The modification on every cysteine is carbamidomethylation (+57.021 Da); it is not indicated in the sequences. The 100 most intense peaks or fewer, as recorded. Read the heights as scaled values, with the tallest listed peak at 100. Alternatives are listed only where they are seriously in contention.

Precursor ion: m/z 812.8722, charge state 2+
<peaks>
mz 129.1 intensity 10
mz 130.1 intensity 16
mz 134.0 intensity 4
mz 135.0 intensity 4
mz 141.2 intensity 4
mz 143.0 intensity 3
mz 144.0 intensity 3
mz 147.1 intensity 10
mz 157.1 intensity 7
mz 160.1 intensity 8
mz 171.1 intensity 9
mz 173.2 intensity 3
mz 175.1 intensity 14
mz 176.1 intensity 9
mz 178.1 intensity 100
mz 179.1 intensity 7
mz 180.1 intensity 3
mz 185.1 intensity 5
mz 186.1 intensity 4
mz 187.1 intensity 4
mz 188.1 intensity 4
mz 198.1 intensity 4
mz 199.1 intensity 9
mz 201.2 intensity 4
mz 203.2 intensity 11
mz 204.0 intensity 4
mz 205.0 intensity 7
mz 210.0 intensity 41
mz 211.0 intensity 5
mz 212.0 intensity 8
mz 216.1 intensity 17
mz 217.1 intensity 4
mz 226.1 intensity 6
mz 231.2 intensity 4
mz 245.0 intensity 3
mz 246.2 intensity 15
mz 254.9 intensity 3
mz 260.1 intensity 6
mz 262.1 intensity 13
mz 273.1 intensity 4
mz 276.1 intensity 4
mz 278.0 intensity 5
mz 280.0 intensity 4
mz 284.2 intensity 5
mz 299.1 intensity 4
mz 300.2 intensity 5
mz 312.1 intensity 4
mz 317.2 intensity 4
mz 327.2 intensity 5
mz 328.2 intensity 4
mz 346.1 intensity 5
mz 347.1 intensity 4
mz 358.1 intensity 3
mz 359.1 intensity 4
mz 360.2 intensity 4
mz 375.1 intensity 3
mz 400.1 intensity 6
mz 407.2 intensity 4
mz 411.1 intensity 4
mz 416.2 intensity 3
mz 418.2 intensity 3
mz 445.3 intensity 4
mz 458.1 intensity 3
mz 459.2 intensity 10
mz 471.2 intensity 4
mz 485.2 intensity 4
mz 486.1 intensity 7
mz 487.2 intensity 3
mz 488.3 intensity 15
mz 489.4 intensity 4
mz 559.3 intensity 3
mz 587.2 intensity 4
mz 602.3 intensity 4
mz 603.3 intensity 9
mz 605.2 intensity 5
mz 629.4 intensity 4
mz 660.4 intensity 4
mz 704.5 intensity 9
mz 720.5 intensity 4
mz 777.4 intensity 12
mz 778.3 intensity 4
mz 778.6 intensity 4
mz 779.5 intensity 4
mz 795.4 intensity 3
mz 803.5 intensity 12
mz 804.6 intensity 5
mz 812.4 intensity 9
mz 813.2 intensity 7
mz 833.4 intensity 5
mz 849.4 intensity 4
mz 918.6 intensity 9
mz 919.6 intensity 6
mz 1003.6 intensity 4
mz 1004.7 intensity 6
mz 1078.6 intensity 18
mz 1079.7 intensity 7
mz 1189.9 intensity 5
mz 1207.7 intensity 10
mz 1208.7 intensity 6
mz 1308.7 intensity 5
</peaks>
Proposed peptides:
1. TTNTECDVTDEIVK [99%]
Mods: only the fixed ones
Molecular formula: C65H109N17O29S
Mass error: +0.0 ppm
Explained intensity: 28%
Bonds covered: 11 of 13
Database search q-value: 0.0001
Ion assignments:
1078.6,y9
130.1,y1-NH3
488.3,y4
246.2,y2
175.1,a2
803.5,y7
203.2,b2
129.1,y1-H2O
1207.7,y10
147.1,y1
603.3,y5
918.6,y8
704.5,y6
1079.7,y9 isotope
1208.7,y10 isotope
919.6,y8 isotope
185.1,b2-H2O
300.2,b3-NH3
804.6,y7 isotope
1308.7,y11
489.4,y4 isotope
317.2,b3
418.2,b4

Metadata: Enzyme used for proteolysis: trypsin. The peptide ions were fragmented by HCD. Expect fragment mass errors of up to 0.5 m/z.